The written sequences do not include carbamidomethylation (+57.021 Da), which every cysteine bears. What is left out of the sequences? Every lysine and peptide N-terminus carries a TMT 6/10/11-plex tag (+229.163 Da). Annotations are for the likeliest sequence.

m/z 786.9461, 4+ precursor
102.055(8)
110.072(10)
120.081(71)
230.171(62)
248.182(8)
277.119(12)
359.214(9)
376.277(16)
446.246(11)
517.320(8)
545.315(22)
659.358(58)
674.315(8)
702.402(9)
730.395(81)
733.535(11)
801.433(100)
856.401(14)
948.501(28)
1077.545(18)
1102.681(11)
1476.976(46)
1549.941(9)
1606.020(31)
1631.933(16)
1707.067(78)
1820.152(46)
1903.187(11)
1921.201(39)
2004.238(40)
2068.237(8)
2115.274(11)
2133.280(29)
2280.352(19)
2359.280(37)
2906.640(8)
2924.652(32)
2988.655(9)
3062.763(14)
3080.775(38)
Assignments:
mz,ion
376.277,y1
733.535,y2
1476.976,y7
1606.020,y8
1707.067,y9
1820.152,y10
1921.201,y11
2068.237,y12
359.214,b1
446.246,b2
545.315,b3
659.358,b4
730.395,b5
801.433,b6
948.501,b7
1077.545,b8
1903.187,y11-H2O
2004.238,y12-CH4SO
2133.280,y13-CH4SO
2280.352,y14-CH4SO
517.320,a3
702.402,a5
277.119,int. FE
102.055,immonium E
120.081,immonium F
230.171,tag ion
Peptide call: ESVNAAFEM(+15.99)TLTEGSKLEKK - 0.99
Calculated monoisotopic mass: 3143.7559 Da
Precursor error: -0.2 ppm
Matched intensity: 79%
Protein: Enoyl-CoA hydratase, mitochondrial (ECHS1, P30084)
Protein positions: 242-261
Taxon: Homo sapiens
Observed mass: 3143.755 Da
Order not fixed by the main ion series: G14-E18

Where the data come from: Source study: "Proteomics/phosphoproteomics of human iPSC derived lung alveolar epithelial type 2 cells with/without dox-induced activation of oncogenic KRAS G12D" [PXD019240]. Sample source (organism): Homo sapiens. The sample: strain: iPSC line with NKX2-1 GFP and SFTPC tdTomato reporters; material: iPSC-derived alveolar epithelial type 2 cells; genotype: doxycycline-inducible KRAS G12D in AAVS1; extract: whole proteome; tmt mix: doxycycline vs vehicle. Proteolysis: trypsin. The experiment used Q Exactive HF-X as its mass spectrometer. Fragment peaks have been charge-reduced to 1+ wherever their charge could be determined.